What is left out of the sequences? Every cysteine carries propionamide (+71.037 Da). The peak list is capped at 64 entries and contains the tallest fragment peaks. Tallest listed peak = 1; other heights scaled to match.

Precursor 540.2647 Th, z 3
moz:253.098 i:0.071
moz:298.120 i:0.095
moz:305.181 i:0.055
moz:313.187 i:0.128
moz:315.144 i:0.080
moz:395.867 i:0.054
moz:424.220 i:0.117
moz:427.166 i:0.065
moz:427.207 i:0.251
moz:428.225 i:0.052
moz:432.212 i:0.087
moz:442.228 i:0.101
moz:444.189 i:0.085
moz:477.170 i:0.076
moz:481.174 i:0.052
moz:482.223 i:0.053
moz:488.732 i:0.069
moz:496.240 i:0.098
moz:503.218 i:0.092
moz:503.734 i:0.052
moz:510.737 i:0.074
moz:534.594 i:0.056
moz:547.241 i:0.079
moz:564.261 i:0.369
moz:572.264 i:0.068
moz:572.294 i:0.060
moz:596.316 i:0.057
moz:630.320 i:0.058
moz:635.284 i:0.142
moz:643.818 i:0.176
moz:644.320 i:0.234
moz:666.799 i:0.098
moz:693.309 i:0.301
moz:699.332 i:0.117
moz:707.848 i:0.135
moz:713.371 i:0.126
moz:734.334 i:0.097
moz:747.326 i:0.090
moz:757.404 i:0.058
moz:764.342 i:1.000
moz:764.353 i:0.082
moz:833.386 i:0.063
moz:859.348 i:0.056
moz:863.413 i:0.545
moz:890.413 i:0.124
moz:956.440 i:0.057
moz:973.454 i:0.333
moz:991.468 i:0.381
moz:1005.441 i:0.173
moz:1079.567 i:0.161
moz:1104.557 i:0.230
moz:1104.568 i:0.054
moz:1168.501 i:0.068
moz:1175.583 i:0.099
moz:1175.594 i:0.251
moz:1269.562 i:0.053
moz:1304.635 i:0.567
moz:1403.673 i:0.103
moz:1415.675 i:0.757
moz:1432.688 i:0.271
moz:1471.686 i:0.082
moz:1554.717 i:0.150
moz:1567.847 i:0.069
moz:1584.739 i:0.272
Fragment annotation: y6 (764.342); y12-NH3 (1415.675); y11 (1304.635); y7 (863.413); y8 (991.468); y4 (564.261); y8-H2O (973.454); y5 (693.309); y12 (1432.688); y3 (427.207); y10 (1175.594); y11-NH3++ (644.320); y9 (1104.557); y11-H2O++ (643.818); y12-H2O++ (707.848); ALQ internal (313.187); QEAL internal (442.228); y8++ (496.240); b2-NH3 (298.120); y6-NH3 (747.326); y7++ (432.212); b3 (444.189); b2 (315.144); y4-NH3 (547.241); b3-NH3 (427.166); prec-NH3+++ (534.594)
Peptide candidates:
1. WQEALQVAEHHDR (near certain, 99%)
Molecular formula: C70H103N23O22
Calculated monoisotopic mass: 1617.7648 Da
Error: +4.6 ppm
Explained intensity: 67%
Cleavages seen: 10 of 12
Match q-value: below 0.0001
Protein's organism: Homo sapiens
Measured neutral mass: 1617.772 Da
Order not shown by the fragments: H11-R13

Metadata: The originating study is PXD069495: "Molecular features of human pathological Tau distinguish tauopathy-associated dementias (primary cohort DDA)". Material from Homo sapiens was analysed. Recorded for this sample: material: cerebral cortex; clinical group: chronic traumatic encephalopathy; extract: sarkosyl-insoluble fraction. Digest: trypsin. These spectra were measured on timsTOF Pro.